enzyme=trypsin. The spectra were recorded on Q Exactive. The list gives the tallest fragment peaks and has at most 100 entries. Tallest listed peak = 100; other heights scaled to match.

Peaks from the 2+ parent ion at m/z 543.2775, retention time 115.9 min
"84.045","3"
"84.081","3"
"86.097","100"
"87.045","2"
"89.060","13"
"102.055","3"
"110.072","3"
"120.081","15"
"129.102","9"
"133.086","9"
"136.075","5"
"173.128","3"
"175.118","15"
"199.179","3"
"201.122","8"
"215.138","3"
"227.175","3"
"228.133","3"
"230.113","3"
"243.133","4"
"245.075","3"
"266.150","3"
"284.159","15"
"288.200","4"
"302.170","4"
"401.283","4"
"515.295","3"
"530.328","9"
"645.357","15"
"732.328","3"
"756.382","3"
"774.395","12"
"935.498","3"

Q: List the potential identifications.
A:
1) (pyro)-QSIEDELIR: 0.99

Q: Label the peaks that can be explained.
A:
a1+: 84.045
Imm-L/I: 86.097
Imm-E: 102.055
int(SI-CO): 173.128
y1+: 175.118
int(LI-CO): 199.179
int(SI): 201.122
int(IE-CO): 215.138
int(LI): 227.175
int(IE): 243.133
int(ED): 245.075
a3+: 284.159
y2+: 288.200
y3+: 401.283
y4+: 530.328
y5+: 645.357
y6-H2O+: 756.382
y6+: 774.395

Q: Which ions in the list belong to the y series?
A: y1, y2, y3, y4, y5 and y6.

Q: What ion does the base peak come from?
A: The ion Imm-L/I accounts for m/z 86.097: the immonium ion of leucine or isoleucine.